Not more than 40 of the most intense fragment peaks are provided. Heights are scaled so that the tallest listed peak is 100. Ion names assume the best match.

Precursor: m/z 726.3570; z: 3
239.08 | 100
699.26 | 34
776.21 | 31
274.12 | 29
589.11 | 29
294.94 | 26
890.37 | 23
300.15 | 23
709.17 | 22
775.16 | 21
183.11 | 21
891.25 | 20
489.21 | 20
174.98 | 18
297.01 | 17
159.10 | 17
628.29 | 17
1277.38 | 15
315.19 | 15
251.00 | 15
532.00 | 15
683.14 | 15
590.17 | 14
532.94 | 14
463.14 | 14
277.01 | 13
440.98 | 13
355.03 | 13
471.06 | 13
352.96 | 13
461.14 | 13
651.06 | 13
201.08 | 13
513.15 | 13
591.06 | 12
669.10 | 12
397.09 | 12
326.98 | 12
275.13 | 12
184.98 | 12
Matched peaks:
174.98 → y1+
274.12 → y2+
532.00 → y4+
589.11 → y5+
775.16 → y6+
890.37 → y7+
300.15 → b3+
463.14 → b4+
159.10 → imm W
590.17 → y5+ M+1
Candidates, best first:
* ADIYLDPLTGDIDWGEEVR, 90%
Mods: none
Elemental formula: C97H145N23O34
Precursor mass error: +7.7 ppm
Matched intensity: 26%
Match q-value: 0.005
From protein: Uncharacterized protein ORF74 (ORF74, F1D196)
Protein positions: 2-20
Observed mass: 2176.049 Da

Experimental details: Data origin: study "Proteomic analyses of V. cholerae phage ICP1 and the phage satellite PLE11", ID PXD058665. The study covers Vibrio cholerae O1 biovar El Tor str. N16961 and Vibrio phage ICP1_2006_E. The enzyme used for digestion was trypsin. Which instrument and fragmentation? Orbitrap Fusion Lumos and HCD. MS2 resolution: low (0.5 m/z tolerance).